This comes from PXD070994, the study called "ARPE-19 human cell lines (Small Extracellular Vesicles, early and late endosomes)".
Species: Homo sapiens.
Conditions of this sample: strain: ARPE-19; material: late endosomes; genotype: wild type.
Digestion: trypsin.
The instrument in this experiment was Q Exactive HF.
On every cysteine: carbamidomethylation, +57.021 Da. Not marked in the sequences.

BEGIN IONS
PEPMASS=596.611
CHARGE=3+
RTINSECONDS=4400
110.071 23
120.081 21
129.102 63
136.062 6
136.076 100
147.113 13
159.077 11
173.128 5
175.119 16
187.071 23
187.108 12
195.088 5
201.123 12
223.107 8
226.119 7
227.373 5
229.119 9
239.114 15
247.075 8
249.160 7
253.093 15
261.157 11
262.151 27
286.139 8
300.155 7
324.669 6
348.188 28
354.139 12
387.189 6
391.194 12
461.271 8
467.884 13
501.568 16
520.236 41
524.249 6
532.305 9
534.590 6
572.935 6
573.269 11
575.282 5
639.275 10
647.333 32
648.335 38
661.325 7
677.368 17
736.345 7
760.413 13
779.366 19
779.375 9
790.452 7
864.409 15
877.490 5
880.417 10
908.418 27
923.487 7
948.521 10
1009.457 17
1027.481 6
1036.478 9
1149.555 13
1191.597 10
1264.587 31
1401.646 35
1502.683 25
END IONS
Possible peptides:
1. ADVTHDLQEMKEESR (prob. 99%)
Elemental formula: C72H118N22O29S | Matched intensity: 51% | Bonds covered: 14 of 14 | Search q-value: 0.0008 | Organism: Homo sapiens | Neutral mass: 1786.811 Da | Peptide ends: one end was not made by the enzyme | Order taken from the database: none
Peak identities: H immonium 110.071, a2 159.077, internal VT-CO 173.128, y1 175.119, b2 187.071, internal VT 201.123, internal DL 229.119, internal TH 239.114, internal HD 253.093, y2 262.151, b3 286.139, y5^2 324.669, internal THD 354.139, b4 387.189, y3 391.194, y12^3 501.568, y4 520.236, b5 524.249, y13^3 534.590, y14^3 572.935, y14^3 iso1 573.269, y9^2 575.282, b6 639.275, y5 648.335, y6 779.375, b8 880.417, y7 908.418, b9 1009.457, y8 1036.478, y9 1149.555, y10 1264.587, y11 1401.646, y12 1502.683